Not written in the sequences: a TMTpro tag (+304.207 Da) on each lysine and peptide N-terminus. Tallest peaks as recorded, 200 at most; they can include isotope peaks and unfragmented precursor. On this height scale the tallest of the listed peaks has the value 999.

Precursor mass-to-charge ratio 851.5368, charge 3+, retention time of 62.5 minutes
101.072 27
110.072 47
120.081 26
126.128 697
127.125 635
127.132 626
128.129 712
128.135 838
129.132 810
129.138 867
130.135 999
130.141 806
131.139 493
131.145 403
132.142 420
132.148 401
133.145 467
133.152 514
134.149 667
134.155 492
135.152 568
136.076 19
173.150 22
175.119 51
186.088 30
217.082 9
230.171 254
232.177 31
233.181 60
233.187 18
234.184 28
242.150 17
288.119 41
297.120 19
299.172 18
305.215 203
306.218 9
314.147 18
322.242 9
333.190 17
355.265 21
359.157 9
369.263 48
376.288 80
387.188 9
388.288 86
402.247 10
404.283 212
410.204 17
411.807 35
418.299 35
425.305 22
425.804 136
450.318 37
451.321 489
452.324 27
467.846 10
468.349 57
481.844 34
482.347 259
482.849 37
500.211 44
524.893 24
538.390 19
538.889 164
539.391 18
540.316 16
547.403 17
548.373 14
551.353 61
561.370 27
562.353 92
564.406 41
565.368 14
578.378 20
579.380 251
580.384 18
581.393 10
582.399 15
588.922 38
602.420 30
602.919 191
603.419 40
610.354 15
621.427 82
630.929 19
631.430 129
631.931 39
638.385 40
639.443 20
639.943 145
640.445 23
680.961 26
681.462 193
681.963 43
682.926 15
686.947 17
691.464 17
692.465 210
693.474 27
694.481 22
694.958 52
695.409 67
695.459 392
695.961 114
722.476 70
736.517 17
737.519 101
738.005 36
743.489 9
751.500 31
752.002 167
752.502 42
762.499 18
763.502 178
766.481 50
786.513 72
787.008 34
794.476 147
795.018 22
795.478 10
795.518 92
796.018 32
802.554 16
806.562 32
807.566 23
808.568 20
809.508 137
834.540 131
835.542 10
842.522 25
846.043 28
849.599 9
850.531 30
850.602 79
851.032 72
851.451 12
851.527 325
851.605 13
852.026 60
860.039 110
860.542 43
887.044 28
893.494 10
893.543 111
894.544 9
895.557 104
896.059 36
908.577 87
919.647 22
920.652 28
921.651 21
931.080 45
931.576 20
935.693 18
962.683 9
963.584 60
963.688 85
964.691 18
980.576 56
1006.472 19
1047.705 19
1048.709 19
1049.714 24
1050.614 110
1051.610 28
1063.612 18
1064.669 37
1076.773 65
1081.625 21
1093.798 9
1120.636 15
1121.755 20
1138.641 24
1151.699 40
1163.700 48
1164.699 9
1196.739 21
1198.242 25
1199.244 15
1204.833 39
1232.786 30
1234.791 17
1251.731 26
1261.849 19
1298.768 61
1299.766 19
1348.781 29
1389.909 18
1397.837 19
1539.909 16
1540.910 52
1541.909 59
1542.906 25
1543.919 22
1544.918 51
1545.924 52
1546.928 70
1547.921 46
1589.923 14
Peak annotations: imm(Q) 101.072 | reporter ion 126.128 | reporter ion 127.125 | reporter ion 127.132 | reporter ion 128.129 | reporter ion 128.135 | reporter ion 129.132 | reporter ion 129.138 | reporter ion 130.135 | reporter ion 130.141 | reporter ion 131.139 | reporter ion 131.145 | reporter ion 132.142 | reporter ion 132.148 | reporter ion 133.145 | reporter ion 133.152 | reporter ion 134.149 | reporter ion 134.155 | reporter ion 135.152 | int QG 186.088 | int SE 217.082 | int LQ 242.150 | int SEA 288.119 | int LQG 299.172 | cleaved tag 305.215 | cleaved tag+i 306.218 | int QGQ 314.147 | int SEAA 359.157 | b_1^2 369.263 | b_2^2 425.804 | y_1 451.321 | y_1+i 452.324 | b_3^2 482.347 | b_3^2+i 482.849 | b_4^2 538.889 | b_4^2+i 539.391 | y_2-18 561.370 | y_2-17 562.353 | y_2 579.380 | y_2+i 580.384 | y_2+2i 581.393 | b_5^2 602.919 | b_5^2+i 603.419 | b_6^2 631.430 | b_6^2+i 631.931 | b_7-17^2 686.947 | y_3 692.465 | y_3+i 693.474 | y_3+2i 694.481 | b_7^2 695.459 | b_7^2+i 695.961 | b_1 737.519 | b_8-17^2 743.489 | b_8^2 752.002 | b_8^2+i 752.502 | y_4 763.502 | b_9-18^2 786.513 | b_9-18^2+i 787.008 | b_9^2 795.518 | b_9^2+i 796.018 | y_5 834.540 | y_5+i 835.542 | b_10^2 860.039 | b_10^2+i 860.542 | b_11-17^2 887.044 | b_11^2 895.557 | b_11^2+i 896.059 | b_12^2 931.080 | b_12^2+i 931.576 | a_3 935.693 | y_6 963.584 | b_3 963.688 | b_3+i 964.691 | y_7 1050.614 | y_7+i 1051.610 | b_4 1076.773 | y_8 1163.700 | y_8+i 1164.699 | b_5 1204.833 | b_6 1261.849 | y_10 1348.781 | b_7 1389.909 | y_12 1589.923
Putative peptide: KLILQGQLSEAALQK, 99%
Formula: C97[13C]21H205N23[15N]6O31; Calculated mass: 2551.5883 Da; Bonds covered: 14 of 14; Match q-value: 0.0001; From protein: Ganglioside-induced differentiation-associated protein 2 (Gdap2, Q9DBL2); Position in protein: 300-314; Measured neutral mass: 2551.589 Da; Order not fixed by the main ion series: none
Likely also present: VFSGVVSTGLK, charge 2, m/z 851.52; its peaks: b_2 551.353 | y_2 564.406 | y_3 621.427 | b_3 638.385 | b_4 695.409 | y_4 722.476 | b_5 794.476 | y_5 809.508 | b_6 893.543 | y_6 908.577 | b_7 980.576 | y_8 1064.669 | b_8 1081.625 | b_9 1138.641 | y_9 1151.699 | b_10 1251.731 | y_10 1298.768

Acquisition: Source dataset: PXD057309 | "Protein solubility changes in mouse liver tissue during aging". The biological source of the sample is Mus musculus. The sample: run type: fraction series; material: liver; fraction: 15. Proteins were subjected to digestion with trypsin. How were the spectra acquired? On Orbitrap Exploris 480, using HCD.